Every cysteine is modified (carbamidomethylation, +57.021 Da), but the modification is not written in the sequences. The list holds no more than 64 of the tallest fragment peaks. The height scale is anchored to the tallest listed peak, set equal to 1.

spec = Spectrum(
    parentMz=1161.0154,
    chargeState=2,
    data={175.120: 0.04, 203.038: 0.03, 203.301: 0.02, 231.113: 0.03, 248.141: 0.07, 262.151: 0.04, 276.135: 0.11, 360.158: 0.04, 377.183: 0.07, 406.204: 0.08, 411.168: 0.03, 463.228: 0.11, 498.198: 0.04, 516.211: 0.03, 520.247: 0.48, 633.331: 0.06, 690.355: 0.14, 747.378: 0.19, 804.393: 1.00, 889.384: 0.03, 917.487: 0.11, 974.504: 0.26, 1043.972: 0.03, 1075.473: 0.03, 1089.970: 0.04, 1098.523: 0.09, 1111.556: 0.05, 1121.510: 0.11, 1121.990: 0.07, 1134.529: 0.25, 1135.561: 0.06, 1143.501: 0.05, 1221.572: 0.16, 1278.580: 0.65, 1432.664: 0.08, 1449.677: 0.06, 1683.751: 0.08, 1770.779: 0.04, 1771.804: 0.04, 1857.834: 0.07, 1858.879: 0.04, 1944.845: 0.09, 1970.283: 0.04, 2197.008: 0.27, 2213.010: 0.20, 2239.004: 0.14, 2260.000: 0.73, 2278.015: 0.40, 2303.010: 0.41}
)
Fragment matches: 175.120 (y1 +R) | 262.151 (y2 +S) | 406.204 (y4 +GS) | 463.228 (y5 +G) | 520.247 (y6 +G) | 633.331 (y7 +I) | 690.355 (y8 +G) | 747.378 (y9 +G) | 804.393 (y10 +G) | 917.487 (y11 +I) | 974.504 (y12 +G) | 1134.529 (y13 +C) | 1221.572 (y14 +S) | 1278.580 (y15 +G) | 1449.677 (y16 +K[Carbamyl]) | 1683.751 (y18 +SM[Oxidation]) | 1770.779 (y19 +S) | 1857.834 (y20 +S) | 1944.845 (y21 +S) | 276.135 (b2 +QF) | 377.183 (b3 +T) | 1432.664 (y16-NH3) | 360.158 (b3-NH3) | 248.141 (a2)
Match: QFTSSSSM[Oxidation]K[Carbamyl]GSCGIGGGIGGGSSR (prob. 0.90)
Theoretical neutral mass: 2320.0172 Da; Explained intensity: 58%; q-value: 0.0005; Measured neutral mass: 2320.016 Da; Residues the ladder does not order: Q1-F2, S7-M8, G21-S22

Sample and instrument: Sampled organism(s): Pseudomonas aeruginosa BWHPSA046. Target proteins of the cyclophostin/cyclipostin analog inhibitor probe CyC32yne were captured from a total lysate of Pseudomonas aeruginosa PAO1 by click-chemistry activity-based protein profiling. Probe-treated lysate was compared with a DMSO control lysate by label-free proteomics. The sample: strain: PAO1; material: total cell lysate; extract: streptavidin enrichment of desthiobiotin-clicked proteins. Digest: trypsin. Recorded on Q Exactive Plus. Fragment peaks have been charge-reduced to 1+ wherever their charge could be determined.